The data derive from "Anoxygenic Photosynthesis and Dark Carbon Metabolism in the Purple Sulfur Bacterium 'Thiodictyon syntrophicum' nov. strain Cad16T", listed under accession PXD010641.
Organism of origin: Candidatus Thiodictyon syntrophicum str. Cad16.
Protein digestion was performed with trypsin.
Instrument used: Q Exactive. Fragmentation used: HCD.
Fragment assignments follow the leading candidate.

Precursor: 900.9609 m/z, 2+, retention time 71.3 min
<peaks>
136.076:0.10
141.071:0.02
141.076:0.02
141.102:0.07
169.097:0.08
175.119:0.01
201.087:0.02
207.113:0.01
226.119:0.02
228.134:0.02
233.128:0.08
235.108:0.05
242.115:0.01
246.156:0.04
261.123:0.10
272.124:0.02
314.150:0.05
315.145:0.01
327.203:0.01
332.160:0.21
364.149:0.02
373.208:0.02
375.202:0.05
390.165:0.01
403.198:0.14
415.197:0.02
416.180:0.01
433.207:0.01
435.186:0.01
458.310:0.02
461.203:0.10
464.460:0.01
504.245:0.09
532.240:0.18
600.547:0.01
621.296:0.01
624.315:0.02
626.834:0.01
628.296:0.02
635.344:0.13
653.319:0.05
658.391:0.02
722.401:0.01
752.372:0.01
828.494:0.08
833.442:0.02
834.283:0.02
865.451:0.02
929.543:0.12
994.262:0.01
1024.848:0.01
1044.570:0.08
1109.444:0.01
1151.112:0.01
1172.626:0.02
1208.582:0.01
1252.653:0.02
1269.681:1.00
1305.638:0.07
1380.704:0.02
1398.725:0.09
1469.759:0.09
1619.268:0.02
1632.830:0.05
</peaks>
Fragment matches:
136.08,immonium Y
141.10,a2
169.10,b2
175.12,y1
201.09,AE internal
207.11,YA-28 internal
226.12,PQ internal
233.13,PY-28 internal
235.11,YA internal
246.16,y2
261.12,PY internal
314.15,b3-18
332.16,b3
364.15,YAE internal
375.20,a4
403.20,b4
458.31,y4
461.20,PYAE internal
504.25,a5
532.24,b5
626.83,y12-17(2+)
635.34,y12(2+)
658.39,y6
828.49,y8
929.54,y9
1044.57,y10
1172.63,y11
1252.65,y12-17
1269.68,y12
1380.70,y13-18
1398.73,y13
1469.76,y14
1632.83,y15
Potential peptides: {"APYAEPQDTGLAELVAR": "firm"}
PTMs: none; Monoisotopic mass: 1799.9054 Da; Precursor error: +1.0 ppm; Matched intensity: 85%; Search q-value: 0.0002; Taxon: Candidatus Thiodictyon; Neutral mass: 1799.907 Da